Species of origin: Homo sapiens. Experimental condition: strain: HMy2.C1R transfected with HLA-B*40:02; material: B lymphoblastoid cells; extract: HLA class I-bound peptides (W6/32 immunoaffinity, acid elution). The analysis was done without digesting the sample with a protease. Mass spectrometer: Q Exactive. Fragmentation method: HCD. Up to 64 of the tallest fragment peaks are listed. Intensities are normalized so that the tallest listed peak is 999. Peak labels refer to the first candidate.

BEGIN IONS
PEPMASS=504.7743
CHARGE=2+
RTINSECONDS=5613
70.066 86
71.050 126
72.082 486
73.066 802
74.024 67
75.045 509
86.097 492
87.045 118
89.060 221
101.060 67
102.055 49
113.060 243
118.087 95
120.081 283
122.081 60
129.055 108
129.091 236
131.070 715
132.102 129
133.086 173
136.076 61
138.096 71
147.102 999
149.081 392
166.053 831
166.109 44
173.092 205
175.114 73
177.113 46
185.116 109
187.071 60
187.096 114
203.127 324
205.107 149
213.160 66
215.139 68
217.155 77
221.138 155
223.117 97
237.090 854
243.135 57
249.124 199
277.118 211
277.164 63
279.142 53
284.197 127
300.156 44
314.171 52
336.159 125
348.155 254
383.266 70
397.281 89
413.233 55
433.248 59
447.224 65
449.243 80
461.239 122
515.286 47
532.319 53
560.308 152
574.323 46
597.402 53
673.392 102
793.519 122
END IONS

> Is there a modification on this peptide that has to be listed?
Yes, it bears oxidation on M9.

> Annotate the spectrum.
72.082  Imm-V
86.097  Imm-L/I
102.055  Imm-E
120.081  Imm-F
166.053  y1
173.092  y2-CH4SO
237.090  y2
249.124  a2
277.118  b2
284.197  ALV internal
314.171  EAL internal
336.159  y3
348.155  b3
383.266  VLVA internal
397.281  ALVL internal
433.248  a4
449.243  y4
461.239  b4
560.308  b5
597.402  y6-CH4SO
673.392  b6

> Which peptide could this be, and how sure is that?
* FEALVLVAM(+15.99) (confidence 99%)

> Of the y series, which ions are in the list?
y1, y2, y3 and y4.

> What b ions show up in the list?
b2, b3, b4, b5 and b6.

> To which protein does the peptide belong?
Transmembrane emp24 domain-containing protein 2 (TMED2, Q15363), residues 175 to 183.

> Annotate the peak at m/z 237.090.
The identity of the m/z 237.090 peak is y2: the last 2 residues (AM), charge 1+.